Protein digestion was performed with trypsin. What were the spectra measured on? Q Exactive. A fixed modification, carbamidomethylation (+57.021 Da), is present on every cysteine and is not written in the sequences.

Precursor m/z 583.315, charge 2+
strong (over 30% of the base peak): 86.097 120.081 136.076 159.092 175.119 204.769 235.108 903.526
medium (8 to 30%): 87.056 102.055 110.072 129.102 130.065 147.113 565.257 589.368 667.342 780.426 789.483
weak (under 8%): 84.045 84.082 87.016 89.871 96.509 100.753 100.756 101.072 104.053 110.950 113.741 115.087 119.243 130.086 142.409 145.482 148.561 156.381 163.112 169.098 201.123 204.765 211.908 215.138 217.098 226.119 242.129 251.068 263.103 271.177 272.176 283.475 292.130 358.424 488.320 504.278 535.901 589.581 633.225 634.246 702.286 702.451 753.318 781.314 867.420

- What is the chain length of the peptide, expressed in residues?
  The peptide has 10 residues.

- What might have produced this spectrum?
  {"DFNSLTSILR": "99%"}

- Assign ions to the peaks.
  [(86.097, "Imm-L/I"), (87.056, "Imm-N"), (120.081, "Imm-F"), (175.119, "y1"), (201.123, "internal SL"), (215.138, "internal LT"), (235.108, "a2"), (263.103, "b2"), (271.177, "y2-NH3"), (488.320, "y4"), (589.368, "y5"), (702.451, "y6"), (789.483, "y7"), (903.526, "y8")]

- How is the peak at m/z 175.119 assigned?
  m/z 175.119, ion y1, the last residue (R), charge 1+.